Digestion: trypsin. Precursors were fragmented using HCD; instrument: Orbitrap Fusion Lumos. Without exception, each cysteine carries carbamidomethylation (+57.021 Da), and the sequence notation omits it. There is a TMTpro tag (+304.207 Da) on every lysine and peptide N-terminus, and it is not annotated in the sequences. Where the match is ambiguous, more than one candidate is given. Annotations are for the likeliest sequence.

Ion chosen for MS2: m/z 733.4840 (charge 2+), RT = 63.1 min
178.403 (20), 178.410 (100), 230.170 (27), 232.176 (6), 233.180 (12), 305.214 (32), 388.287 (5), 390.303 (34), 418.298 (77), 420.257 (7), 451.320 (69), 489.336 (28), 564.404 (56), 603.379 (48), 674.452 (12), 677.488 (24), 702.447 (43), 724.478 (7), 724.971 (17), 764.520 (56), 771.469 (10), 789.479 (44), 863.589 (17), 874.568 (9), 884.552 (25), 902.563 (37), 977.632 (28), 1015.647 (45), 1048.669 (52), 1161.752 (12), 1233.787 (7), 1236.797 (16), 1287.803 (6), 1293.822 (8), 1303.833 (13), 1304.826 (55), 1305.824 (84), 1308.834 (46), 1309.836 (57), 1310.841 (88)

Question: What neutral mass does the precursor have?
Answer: 1464.953 Da, calculated as (m/z − 1.00728) × 2.

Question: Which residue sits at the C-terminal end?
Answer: K, that is, lysine.

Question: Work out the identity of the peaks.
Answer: 451.320 y1, 564.404 y2, 677.488 y3, 764.520 y4, 863.589 y5, 977.632 y6, 1048.669 y7, 418.298 b1, 489.336 b2, 603.379 b3, 702.447 b4, 789.479 b5, 902.563 b6, 1015.647 b7, 771.469 b5-H2O, 884.552 b6-H2O, 390.303 a1, 674.452 a4, 874.568 a6, 724.478 precursor-H2O++, 724.971 precursor-NH3++, 305.214 intact tag

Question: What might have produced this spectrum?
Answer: IANVSILK
Confidence: 0.99
Other possibilities: none in contention